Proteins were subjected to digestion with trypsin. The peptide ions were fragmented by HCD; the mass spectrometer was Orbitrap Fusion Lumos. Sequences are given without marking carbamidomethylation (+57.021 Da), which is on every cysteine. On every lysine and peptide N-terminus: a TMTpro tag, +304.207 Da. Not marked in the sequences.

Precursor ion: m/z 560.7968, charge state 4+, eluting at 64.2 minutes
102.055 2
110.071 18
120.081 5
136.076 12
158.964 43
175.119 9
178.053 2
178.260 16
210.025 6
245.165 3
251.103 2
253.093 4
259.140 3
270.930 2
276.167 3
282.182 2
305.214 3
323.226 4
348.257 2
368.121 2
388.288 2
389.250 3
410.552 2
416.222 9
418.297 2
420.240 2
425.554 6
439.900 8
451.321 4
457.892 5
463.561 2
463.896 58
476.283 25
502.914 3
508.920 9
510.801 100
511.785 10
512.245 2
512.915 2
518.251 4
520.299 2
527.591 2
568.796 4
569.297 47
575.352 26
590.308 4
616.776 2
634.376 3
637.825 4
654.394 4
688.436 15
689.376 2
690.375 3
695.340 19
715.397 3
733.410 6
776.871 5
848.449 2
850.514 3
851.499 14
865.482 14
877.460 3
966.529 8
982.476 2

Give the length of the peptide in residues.
16 amino acid residues.

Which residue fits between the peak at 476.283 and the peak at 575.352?
The gap comes to 99.069. The residue that fits is valine (V), residue mass 99.068.

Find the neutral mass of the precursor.
Neutral mass: 2239.158 Da; formula: (m/z − 1.00728) × 4.

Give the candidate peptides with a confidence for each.
DRFAIDDHDYLVSLTR
ID confidence: 0.99
Other candidates: none in contention

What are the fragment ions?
[(175.12, "y1"), (276.17, "y2"), (389.25, "y3"), (476.28, "y4"), (575.35, "y5"), (688.44, "y6"), (851.50, "y7"), (966.53, "y8"), (420.24, "b1"), (511.79, "b6(2+)"), (569.30, "b7(2+)"), (637.83, "b8(2+)"), (425.55, "b8(3+)"), (695.34, "b9(2+)"), (463.90, "b9(3+)"), (776.87, "b10(2+)"), (518.25, "b10(3+)"), (259.14, "y2-NH3"), (253.09, "int(DH)"), (368.12, "int(DDH)"), (110.07, "imm H"), (120.08, "imm F"), (136.08, "imm Y"), (305.21, "tag ion")]

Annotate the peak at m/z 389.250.
The peak at m/z 389.250 belongs to y3, i.e. the last 3 residues (LTR), charge 1+.